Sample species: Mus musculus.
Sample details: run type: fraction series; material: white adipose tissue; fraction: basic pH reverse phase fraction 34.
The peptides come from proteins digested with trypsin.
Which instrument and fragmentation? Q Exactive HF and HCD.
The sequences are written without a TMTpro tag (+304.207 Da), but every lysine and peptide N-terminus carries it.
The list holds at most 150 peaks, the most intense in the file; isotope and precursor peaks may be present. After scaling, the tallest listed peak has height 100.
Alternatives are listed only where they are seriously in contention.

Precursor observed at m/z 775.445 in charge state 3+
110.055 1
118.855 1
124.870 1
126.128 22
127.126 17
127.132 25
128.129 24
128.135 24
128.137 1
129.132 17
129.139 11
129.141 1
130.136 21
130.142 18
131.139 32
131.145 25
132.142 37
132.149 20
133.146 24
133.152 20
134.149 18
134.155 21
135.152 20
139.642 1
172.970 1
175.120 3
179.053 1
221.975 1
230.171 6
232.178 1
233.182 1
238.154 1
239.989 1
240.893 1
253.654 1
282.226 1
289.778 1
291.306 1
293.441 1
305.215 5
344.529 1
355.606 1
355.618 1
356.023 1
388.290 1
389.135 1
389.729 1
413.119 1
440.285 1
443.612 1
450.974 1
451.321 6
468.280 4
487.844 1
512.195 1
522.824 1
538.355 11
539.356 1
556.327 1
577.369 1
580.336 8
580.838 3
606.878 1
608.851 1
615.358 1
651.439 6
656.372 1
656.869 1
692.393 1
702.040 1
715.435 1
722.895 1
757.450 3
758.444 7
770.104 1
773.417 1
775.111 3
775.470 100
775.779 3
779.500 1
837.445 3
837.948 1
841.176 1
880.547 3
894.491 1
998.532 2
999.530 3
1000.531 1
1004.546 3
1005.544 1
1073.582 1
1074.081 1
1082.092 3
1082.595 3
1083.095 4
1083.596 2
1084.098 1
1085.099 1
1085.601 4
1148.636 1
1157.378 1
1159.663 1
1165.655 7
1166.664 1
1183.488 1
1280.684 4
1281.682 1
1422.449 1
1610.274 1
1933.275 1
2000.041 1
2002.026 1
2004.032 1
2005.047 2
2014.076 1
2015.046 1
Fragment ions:
  451.321 y1
  538.355 y2
  651.439 y3
  779.500 y4
  880.547 y5
  1165.655 y8
  1280.684 y9
  468.280 b1
  522.824 b4 2+
  1159.663 b5
  580.336 b5 2+
  608.851 b6 2+
  722.895 b8 2+
  773.417 b9 2+
  837.445 b10 2+
  1148.636 y8-NH3
  440.285 a1
  577.369 internal SGK
  692.393 internal SGKD
  305.215 tag ion
  126.128 reporter ion
  127.126 reporter ion
  127.132 reporter ion
  128.129 reporter ion
  128.135 reporter ion
  128.137 reporter ion
  129.132 reporter ion
  129.139 reporter ion
  129.141 reporter ion
  130.136 reporter ion
  130.142 reporter ion
  131.139 reporter ion
  131.145 reporter ion
  132.142 reporter ion
  132.149 reporter ion
  133.146 reporter ion
  133.152 reporter ion
  134.149 reporter ion
  134.155 reporter ion
  135.152 reporter ion
  539.356 y2 13C
  580.838 b5 2+ 13C
  837.948 b10 2+ 13C
  1166.664 y8 13C
  1281.682 y9 13C
Best hit: YSGKDGNNTQLSK (prob. 0.99)
Intensity explained: 70% | Source protein: Protein S100-A11 (S100a11, P50543) | Species: Mus musculus | Observed mass: 2323.313 Da | Residues the ladder does not order: S2-K4